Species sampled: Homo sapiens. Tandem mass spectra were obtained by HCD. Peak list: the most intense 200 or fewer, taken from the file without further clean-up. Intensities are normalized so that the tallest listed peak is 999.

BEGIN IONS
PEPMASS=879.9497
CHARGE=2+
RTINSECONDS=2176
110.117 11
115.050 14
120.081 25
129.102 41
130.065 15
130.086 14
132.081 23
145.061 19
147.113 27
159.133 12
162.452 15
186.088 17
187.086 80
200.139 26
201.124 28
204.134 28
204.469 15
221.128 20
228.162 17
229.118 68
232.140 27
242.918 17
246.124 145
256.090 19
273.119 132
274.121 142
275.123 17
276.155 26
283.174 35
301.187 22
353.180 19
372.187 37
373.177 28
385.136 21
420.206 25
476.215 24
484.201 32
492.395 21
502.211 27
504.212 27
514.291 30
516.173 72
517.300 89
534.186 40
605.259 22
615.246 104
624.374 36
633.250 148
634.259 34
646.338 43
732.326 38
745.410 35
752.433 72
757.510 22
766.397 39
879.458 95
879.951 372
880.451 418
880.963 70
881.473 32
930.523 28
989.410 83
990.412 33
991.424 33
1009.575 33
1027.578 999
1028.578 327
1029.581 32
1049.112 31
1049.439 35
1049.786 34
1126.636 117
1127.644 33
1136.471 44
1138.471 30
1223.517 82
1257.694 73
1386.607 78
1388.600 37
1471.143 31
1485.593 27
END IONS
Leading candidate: VEGSEMVPGKVELQEK
Estimated probability: 99%
Modified residues: none | Molecular formula: C75H127N19O27S | Precursor error: -1.2 ppm | Intensity explained: 62% | Cleavages seen: 11 of 15 | Source protein: Regulator of chromosome condensation (RCC1, P18754) | Protein positions: 105-120 | Species: Homo sapiens | Neutral mass: 1757.885 Da
Identified fragments:
mz,ion
147.113,y1
276.155,y2
517.300,y4
646.338,y5
745.410,y6
930.523,y8
1027.578,y9
514.291,y9²⁺
1126.636,y10
1257.694,y11
229.118,b2
373.177,b4
502.211,b5
633.250,b6
732.326,b7
129.102,y1-H2O
130.086,y1-NH3
1009.575,y9-H2O
484.201,b5-H2O
615.246,b6-H2O
201.124,a2
605.259,a6
879.951,p²⁺
145.061,internal GS
283.174,internal PGK
624.374,internal PGKVEL
634.259,b6+i
880.451,p²⁺+i
1028.578,y9+i
1029.581,y9+2i
1127.644,y10+i